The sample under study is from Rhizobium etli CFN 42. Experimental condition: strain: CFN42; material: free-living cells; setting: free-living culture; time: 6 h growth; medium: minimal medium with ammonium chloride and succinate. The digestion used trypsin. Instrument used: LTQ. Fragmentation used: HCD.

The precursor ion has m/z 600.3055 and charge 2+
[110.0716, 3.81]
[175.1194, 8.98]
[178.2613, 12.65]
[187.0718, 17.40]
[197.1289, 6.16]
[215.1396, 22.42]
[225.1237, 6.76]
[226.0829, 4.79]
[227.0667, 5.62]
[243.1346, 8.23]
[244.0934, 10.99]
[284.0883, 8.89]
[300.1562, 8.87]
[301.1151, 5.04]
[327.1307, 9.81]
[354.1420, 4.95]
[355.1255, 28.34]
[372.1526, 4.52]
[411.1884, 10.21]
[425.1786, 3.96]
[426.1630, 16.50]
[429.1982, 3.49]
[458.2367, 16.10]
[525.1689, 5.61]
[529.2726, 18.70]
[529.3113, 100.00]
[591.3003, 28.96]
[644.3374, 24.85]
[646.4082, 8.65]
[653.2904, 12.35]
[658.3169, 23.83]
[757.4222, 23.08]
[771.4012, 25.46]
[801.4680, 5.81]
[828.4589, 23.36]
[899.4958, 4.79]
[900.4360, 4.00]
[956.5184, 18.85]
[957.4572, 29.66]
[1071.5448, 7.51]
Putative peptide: QDGAALDPSLGR
Probability: 0.99
Elemental formula: C49H82N16O19 | Theoretical neutral mass: 1198.5942 Da | Explained intensity: 58% | Species: Rhizobium etli
Annotated peaks:
[110.0716, 3.81] ?
[175.1194, 8.98] y1+
[178.2613, 12.65] ?
[187.0718, 17.40] ?
[197.1289, 6.16] ?
[215.1396, 22.42] ?
[225.1237, 6.76] ?
[226.0829, 4.79] b2-H2O+
[227.0667, 5.62] b2-NH3+
[243.1346, 8.23] ?
[244.0934, 10.99] b2+
[284.0883, 8.89] b3-NH3+
[300.1562, 8.87] ?
[301.1151, 5.04] b3+
[327.1307, 9.81] ?
[354.1420, 4.95] b4-H2O+
[355.1255, 28.34] b4-NH3+
[372.1526, 4.52] b4+
[411.1884, 10.21] ?
[425.1786, 3.96] b5-H2O+
[426.1630, 16.50] b5-NH3+
[429.1982, 3.49] ?
[458.2367, 16.10] ?
[525.1689, 5.61] ?
[529.2726, 18.70] ?
[529.3113, 100.00] y5+
[591.3003, 28.96] p-H2O++
[644.3374, 24.85] y6+
[646.4082, 8.65] ?
[653.2904, 12.35] b7-H2O+
[658.3169, 23.83] ?
[757.4222, 23.08] y7+
[771.4012, 25.46] ?
[801.4680, 5.81] ?
[828.4589, 23.36] y8+
[899.4958, 4.79] y9+
[900.4360, 4.00] ?
[956.5184, 18.85] y10+
[957.4572, 29.66] ?
[1071.5448, 7.51] y11+
Probably co-isolated: ELGELEAGPER (2+), giving 243.1346 [b2+], 300.1562 [b3+], 429.1982 [b4+], 458.2367 [y4+], 529.2726 [y5+], 658.3169 [y6+], 771.4012 [y7+]